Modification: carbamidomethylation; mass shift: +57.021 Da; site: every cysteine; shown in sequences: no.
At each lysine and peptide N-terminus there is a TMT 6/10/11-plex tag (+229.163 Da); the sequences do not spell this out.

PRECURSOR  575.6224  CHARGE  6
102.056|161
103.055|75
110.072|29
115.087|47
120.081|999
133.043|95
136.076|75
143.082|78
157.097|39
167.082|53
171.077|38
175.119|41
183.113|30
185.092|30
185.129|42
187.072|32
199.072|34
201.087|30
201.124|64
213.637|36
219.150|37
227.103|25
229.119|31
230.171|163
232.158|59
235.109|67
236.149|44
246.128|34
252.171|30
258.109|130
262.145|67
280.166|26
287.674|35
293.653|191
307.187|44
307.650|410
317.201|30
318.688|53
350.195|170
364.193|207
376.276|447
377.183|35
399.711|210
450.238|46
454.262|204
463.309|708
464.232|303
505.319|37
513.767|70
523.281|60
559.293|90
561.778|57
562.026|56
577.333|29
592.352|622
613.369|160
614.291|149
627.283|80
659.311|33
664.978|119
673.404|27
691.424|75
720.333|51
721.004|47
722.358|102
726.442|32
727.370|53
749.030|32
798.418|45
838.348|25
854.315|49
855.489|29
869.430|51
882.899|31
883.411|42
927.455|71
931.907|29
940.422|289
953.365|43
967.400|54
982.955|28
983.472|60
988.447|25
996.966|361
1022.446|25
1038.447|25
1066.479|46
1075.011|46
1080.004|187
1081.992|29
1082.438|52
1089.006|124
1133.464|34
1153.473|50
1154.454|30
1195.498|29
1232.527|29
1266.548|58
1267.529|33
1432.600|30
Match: SHCIAEVENDEM(+15.99)PADLPSLAADFVESK, 0.90
Mods: oxidation on M12
Cleavages seen: 11 of 26
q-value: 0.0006
Protein: Albumin (ALB, P02768)
Position in protein: 311-337
Taxon: Homo sapiens
Order not shown by the fragments: E8-F23
Identified fragments: 376.276: y1; 463.309: y2; 232.158: y2++; 592.352: y3; 691.424: y4; 317.201: b1; 454.262: b2; 614.291: b3; 307.650: b3++; 364.193: b4++; 798.418: b5; 399.711: b5++; 927.455: b6; 464.232: b6++; 513.767: b7++; 287.674: y3-H2O++; 673.404: y4-H2O; 115.087: AA-CO internal; 143.082: AA internal; 157.097: PS-CO internal; 167.082: PS-H2O internal; 183.113: SL-H2O internal; 185.092: PS internal; 185.129: IA internal; 187.072: AD internal; 201.087: AE internal; 201.124: SL internal; 229.119: EV internal; 258.109: AAD internal; 102.056: imm. E; 110.072: imm. H; 120.081: imm. F; 133.043: imm. C(cam); 230.171: intact tag

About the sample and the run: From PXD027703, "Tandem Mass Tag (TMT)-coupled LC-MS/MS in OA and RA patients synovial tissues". organism=Homo sapiens. Conditions of this sample: run type: fraction series; material: synovial tissue; mixed groups: rheumatoid arthritis pools and osteoarthritis pools; extract: high pH reversed-phase peptide fraction. Digestion was done with trypsin. Instrument used: Q Exactive. Fragmentation used: HCD.